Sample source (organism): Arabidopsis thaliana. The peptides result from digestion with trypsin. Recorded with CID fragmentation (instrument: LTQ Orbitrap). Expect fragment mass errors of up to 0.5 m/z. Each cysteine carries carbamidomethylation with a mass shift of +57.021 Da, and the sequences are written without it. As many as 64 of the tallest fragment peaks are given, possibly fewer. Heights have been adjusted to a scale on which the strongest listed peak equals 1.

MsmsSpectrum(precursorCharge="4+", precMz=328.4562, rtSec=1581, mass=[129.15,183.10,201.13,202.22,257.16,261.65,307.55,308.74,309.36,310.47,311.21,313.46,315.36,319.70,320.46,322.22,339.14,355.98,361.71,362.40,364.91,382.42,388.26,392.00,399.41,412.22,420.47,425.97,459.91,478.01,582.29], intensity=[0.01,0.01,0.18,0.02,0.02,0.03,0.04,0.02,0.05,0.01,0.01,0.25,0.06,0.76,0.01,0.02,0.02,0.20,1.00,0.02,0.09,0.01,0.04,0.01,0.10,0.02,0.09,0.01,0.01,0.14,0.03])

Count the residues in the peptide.
It has 11 residues.

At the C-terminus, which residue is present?
Lysine, i.e. K.

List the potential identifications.
DLKPENILLKK [0.99]

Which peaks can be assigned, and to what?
{"388.26": "y3 +LKK", "307.55": "y5++ +IL", "364.91": "y6++ +N", "478.01": "y8++ +PE", "361.71": "y9+++ +K", "399.41": "y10+++ +L", "420.47": "y7-H2O++", "201.13": "a2"}

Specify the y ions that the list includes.
y3, y5, y6, y8, y9 and y10.

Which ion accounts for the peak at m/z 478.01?
At m/z 478.01 the ion is y8++, which denotes the last 8 residues (PENILLKK), charge 2+.